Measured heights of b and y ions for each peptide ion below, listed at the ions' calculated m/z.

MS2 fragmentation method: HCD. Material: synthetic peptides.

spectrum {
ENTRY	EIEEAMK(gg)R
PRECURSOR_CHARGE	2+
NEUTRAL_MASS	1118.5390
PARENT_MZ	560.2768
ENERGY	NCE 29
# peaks
175.12: 16.0 <y1>
243.13: 20.0 <b2>
310.17: 1.0 <y4(2+)>
372.18: 5.0 <b3>
374.69: 2.0 <y5(2+)>
417.26: 18.0 <y2>
439.21: 4.0 <y6(2+)>
495.76: 4.0 <y7(2+)>
501.22: 2.0 <b4>
548.30: 40.0 <y3>
572.26: 2.0 <b5>
619.33: 63.0 <y4>
748.38: 60.0 <y5>
877.42: 100.0 <y6>
990.50: 2.0 <y7>
}

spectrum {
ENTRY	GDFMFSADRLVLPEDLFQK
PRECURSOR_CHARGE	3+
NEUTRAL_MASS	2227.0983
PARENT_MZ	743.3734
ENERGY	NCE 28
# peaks
147.11: 5.0 <y1>
173.06: 2.0 <b2>
275.17: 6.0 <y2>
320.12: 36.0 <b3>
422.24: 5.0 <y3>
438.73: 54.0 <y7(2+)>
451.16: 7.0 <b4>
495.27: 14.0 <y8(2+)>
514.22: 7.0 <b9(2+)>
535.32: 9.0 <y4>
570.76: 9.0 <b10(2+)>
598.23: 5.0 <b5>
620.29: 10.0 <b11(2+)>
650.35: 7.0 <y5>
676.84: 2.0 <b12(2+)>
679.40: 6.0 <y11(2+)>
736.91: 7.0 <y12(2+)>
772.43: 13.0 <y13(2+)>
779.39: 6.0 <y6>
815.94: 58.0 <y14(2+)>
876.45: 100.0 <y7>
889.48: 92.0 <y15(2+)>
955.00: 35.0 <y16(2+)>
989.53: 29.0 <y8>
1027.43: 7.0 <b9>
1088.60: 6.0 <y9>
1140.51: 16.0 <b10>
1239.58: 21.0 <b11>
1352.67: 11.0 <b12>
}

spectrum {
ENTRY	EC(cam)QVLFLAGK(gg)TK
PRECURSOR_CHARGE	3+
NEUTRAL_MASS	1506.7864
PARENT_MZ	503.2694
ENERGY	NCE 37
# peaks
147.11: 5.0 <y1>
248.16: 20.0 <y2>
290.08: 9.0 <b2>
309.68: 3.0 <y5(2+)>
418.14: 30.0 <b3>
490.30: 21.0 <y3>
517.21: 36.0 <b4>
547.32: 71.0 <y4>
618.36: 100.0 <y5>
630.29: 20.0 <b5>
731.44: 26.0 <y6>
777.36: 9.0 <b6>
878.51: 10.0 <y7>
991.59: 1.0 <y8>
}